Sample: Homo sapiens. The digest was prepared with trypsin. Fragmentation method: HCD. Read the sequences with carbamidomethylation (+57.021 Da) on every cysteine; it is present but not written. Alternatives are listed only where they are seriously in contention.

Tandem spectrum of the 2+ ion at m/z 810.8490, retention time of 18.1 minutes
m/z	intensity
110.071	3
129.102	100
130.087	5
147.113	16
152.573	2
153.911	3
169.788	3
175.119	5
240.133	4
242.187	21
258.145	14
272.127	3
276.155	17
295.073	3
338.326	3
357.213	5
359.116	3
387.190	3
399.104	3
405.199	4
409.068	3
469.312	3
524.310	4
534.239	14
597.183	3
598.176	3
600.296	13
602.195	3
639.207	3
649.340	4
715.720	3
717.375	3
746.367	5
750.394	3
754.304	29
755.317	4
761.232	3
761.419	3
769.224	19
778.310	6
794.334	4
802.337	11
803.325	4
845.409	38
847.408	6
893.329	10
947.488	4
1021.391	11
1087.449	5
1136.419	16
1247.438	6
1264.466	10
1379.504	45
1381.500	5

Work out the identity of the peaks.
| m/z | ion |
|---|---|
| 147.113 | y1 |
| 276.155 | y2 |
| 405.199 | y3 |
| 534.239 | y4 |
| 778.310 | y6 |
| 893.329 | y7 |
| 1021.391 | y8 |
| 1136.419 | y9 |
| 1264.466 | y10 |
| 1379.504 | y11 |
| 754.304 | y12++ |
| 242.187 | b2 |
| 357.213 | b3 |
| 600.296 | b5 |
| 1087.449 | b9 |
| 129.102 | y1-H2O |
| 130.087 | y1-NH3 |
| 258.145 | y2-H2O |
| 387.190 | y3-H2O |
| 1247.438 | y10-NH3 |
| 802.337 | precursor-NH3++ |
| 359.116 | internal DQD |

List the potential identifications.
  LKDQDQDEDEEEK, near certain

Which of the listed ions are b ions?
b2, b3, b5 and b9.

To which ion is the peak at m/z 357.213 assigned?
The annotation at m/z 357.213 is b3, which stands for the first 3 residues (LKD), charge 1+.

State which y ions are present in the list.
y1, y2, y3, y4, y6, y7, y8, y9, y10, y11 and y12.

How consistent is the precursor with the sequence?
The computed m/z is 810.8472; the error is therefore +2.2 ppm.